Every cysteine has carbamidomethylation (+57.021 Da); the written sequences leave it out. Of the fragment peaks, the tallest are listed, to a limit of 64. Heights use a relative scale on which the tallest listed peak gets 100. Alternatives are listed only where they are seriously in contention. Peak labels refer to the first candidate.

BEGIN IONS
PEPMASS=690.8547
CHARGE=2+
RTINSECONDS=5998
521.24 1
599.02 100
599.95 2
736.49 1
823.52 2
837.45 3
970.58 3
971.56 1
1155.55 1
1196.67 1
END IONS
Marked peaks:
599.02  y10(2+)
823.52  y7
970.58  y8
971.56  y8 iso1
Candidate: LAPEFSSPEIYK (prob. 90%)
PTMs: none; Monoisotopic mass: 1379.6973 Da; Explained intensity: 92%; Cleavages seen: 3 of 11; Measured neutral mass: 1379.695 Da

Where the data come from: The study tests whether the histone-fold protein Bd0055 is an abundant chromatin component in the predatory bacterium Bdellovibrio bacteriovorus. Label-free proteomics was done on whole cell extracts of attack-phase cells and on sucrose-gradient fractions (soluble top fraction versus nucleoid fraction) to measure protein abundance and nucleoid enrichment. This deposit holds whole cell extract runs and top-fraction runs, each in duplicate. Sample details: organism: Bdellovibrio bacteriovorus; material: cells; extract: sucrose gradient top fraction (soluble cytosolic proteins); method: LTQ Orbitrap Velos, CID, 120 min stepped gradient. The peptides result from digestion with trypsin. For these spectra the fragmentation method was CID. Fragments were measured at unit resolution, so match them within 0.5 m/z.